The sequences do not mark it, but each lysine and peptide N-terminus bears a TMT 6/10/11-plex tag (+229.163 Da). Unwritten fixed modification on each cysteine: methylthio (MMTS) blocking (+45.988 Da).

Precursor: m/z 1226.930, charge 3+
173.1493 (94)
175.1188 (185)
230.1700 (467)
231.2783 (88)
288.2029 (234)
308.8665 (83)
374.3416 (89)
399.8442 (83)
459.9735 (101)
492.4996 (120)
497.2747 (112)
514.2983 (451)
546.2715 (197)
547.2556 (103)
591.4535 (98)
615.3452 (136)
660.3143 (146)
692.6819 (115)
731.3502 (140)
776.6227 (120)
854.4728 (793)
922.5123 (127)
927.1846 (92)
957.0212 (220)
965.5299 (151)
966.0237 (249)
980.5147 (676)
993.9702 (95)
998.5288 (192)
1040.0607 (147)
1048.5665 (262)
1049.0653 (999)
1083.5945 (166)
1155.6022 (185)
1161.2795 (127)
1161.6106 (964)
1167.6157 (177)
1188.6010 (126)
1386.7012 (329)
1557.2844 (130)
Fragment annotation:
y1: 175.1188
y2: 288.2029
y4: 514.2983
y5: 615.3452
y8: 854.4728
b3: 546.2715
b4: 660.3143
b5: 731.3502
b12++: 965.5299
y4-NH3: 497.2747
y10-H3PO4: 980.5147
y14-H3PO4: 1386.7012
b12-NH3++: 957.0212
b14-H3PO4++: 1048.5665
tag ion: 230.1700
b12++ M+1: 966.0237
b14-H3PO4++ M+1: 1049.0653
Putative IDs:
1) NSDNAPEKGNKSPS[Phospho]PPPDGS[Phospho]PAATPEIR as its M+1 isotope - fairly high, 85%
Modified residues: phosphorylation on S14 and phosphorylation on S20
Formula: C142[13C]12H250N39[15N]3O57P2
Theoretical neutral mass: 3676.7744 Da
Share of listed intensity explained: 61%
Bond coverage: 9 of 27
From protein: Bridging integrator 1 (Bin1, A0AAQ4VMS1)
Location: 269-296
Organism: Mus musculus
Order taken from the database: N1-D3, P6-S12, P13-S20, P21-A23, P25-E26

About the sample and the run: The sample analysed here came from Mus musculus. Sample conditions: strain: C57BL/6J; material: quadriceps muscle; extract: TiO2 phosphopeptide enrichment (acetyl-lysine flow-through); sex: male; mixed groups: young, aged, aged + Corylin, pooled reference. The protein sample was treated with trypsin for digestion. Which instrument? Orbitrap Fusion Lumos.